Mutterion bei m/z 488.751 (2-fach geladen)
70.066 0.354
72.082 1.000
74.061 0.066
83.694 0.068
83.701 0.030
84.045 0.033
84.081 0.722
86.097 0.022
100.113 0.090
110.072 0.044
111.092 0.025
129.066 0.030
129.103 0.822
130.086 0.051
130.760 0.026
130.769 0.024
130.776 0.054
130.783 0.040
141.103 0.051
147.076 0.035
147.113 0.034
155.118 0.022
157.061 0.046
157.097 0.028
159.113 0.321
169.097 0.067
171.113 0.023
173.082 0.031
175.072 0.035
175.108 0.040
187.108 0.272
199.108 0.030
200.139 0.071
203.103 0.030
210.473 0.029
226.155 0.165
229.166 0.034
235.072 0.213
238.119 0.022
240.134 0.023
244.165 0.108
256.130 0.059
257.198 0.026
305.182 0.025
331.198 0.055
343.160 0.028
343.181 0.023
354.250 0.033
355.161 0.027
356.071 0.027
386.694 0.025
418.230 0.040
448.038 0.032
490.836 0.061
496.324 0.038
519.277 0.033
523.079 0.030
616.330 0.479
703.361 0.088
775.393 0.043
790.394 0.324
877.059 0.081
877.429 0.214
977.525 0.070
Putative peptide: VSSSPTSSPK
Conf.: confident, 99%
Next best: -
Formula: C40H69N11O17 | Calculated monoisotopic mass: 975.4873 Da | Share of listed intensity explained: 78% | Bond coverage: 9 of 9 | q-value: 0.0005 | Taxon: Homo sapiens | Neutral mass: 975.487 Da
Ion assignments: 147.11 (y_1); 244.17 (y_2); 331.20 (y_3); 418.23 (y_4); 519.28 (y_5); 616.33 (y_6); 703.36 (y_7); 790.39 (y_8); 877.43 (y_9); 187.11 (b_2); 129.10 (y_1-H2O); 130.09 (y_1-NH3); 226.16 (y_2-H2O); 343.18 (y_7-H2O^2); 386.69 (y_8-H2O^2); 169.10 (b_2-H2O); 256.13 (b_3-H2O); 343.16 (b_4-H2O); 159.11 (a_2); 147.08 (SS-CO internal); 157.06 (SS-H2O internal); 171.11 (PT-CO internal); 175.07 (SS internal); 199.11 (PT internal); 70.07 (imm. P); 72.08 (imm. V); 74.06 (imm. T); 84.08 (imm. K-NH3)

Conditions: Species sampled: Homo sapiens. Experimental condition: material: leukemic blasts; clinical group: acute myeloid leukemia; extract: MHC class I peptides. Which protease was used? None; the peptides were measured undigested. Measurements were performed with Q Exactive HF as the instrument.